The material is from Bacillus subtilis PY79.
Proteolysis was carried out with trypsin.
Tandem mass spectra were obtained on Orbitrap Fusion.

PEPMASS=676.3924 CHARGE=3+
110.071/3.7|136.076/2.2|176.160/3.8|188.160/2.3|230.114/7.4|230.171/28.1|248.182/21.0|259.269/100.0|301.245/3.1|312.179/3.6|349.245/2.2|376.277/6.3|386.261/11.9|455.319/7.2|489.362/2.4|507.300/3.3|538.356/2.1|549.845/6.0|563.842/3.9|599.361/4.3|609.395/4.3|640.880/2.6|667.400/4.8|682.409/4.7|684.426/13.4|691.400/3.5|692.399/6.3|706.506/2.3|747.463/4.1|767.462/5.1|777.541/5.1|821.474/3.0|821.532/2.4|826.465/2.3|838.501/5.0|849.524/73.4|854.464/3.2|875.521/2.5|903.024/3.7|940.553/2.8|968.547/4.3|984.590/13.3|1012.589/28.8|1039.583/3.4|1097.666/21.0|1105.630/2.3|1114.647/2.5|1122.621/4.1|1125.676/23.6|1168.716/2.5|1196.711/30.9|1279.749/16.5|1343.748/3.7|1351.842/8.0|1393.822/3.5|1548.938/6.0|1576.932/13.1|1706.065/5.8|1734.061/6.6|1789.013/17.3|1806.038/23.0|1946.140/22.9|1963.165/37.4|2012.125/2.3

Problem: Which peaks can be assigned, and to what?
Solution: 230.11 -> y2 +PN | 684.43 -> y4 +PK(+229.16) | 849.52 -> b3 +(+229.16)-FK(+229.16)D | 1012.59 -> b4 +Y | 1125.68 -> b5 +I | 1196.71 -> b6 +A | 1343.75 -> b7 +M(+15.99) | 667.40 -> y4-NH3 | 767.46 -> y5-CH4SO | 838.50 -> y6-CH4SO | 1114.65 -> y8-CH4SO | 1279.75 -> b7-CH4SO | 1734.06 -> b9-CH4SO | 349.25 -> a1 | 706.51 -> a2 | 821.53 -> a3 | 984.59 -> a4 | 1168.72 -> a6 | 136.08 -> Y immonium | 230.17 -> cleaved tag

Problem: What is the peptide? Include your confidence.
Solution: (+229.16)-FK(+229.16)DYIAM(+15.99)PK(+229.16)PN
Conf.: confident

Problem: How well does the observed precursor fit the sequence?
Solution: We calculate m/z 676.3916, so the error is +1.2 ppm.

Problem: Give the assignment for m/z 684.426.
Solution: m/z 684.426 is assigned as y4, that is, the last 4 residues (PKPN), charge 1+.

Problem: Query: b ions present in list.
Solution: b3, b4, b5, b6 and b7.